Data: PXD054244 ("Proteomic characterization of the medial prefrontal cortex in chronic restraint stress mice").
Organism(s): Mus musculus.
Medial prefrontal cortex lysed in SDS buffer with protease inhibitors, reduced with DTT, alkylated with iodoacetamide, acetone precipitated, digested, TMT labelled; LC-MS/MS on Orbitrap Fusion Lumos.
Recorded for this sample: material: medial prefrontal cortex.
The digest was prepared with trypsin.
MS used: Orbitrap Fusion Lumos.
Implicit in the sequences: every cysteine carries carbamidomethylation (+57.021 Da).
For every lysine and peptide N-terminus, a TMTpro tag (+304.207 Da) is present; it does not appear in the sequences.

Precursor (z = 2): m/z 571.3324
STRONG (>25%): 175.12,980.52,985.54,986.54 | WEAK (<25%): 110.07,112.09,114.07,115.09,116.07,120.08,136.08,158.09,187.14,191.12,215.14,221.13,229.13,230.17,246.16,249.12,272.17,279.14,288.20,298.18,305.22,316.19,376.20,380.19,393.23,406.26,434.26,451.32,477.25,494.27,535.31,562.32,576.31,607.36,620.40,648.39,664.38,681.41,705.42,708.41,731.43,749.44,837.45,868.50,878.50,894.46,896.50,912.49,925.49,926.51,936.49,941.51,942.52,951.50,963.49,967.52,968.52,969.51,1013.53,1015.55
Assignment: ETLTFAR 99%
Formula: C45[13C]7H85N11[15N]2O15 | Calculated mass: 1140.6464 Da | Share of listed intensity explained: 38% | Source protein: Centrosomal protein of 170 kDa protein B (Cep170b, Q80U49) | Observed mass: 1140.650 Da
Assignments:
112.09 → immonium R-17
120.08 → immonium F
158.09 → y1-17
175.12 → y1
229.13 → y2-17
246.16 → y2
298.18 → internal TLT-18
305.22 → intact tag
316.19 → internal TLT
376.20 → y3-17
393.23 → y3
406.26 → a1
434.26 → b1
477.25 → y4-17
494.27 → y4
535.31 → b2
562.32 → precursor-18^2
607.36 → y5
620.40 → a3
648.39 → b3
708.41 → y6
731.43 → b4-18
749.44 → b4
878.50 → b5-18
896.50 → b5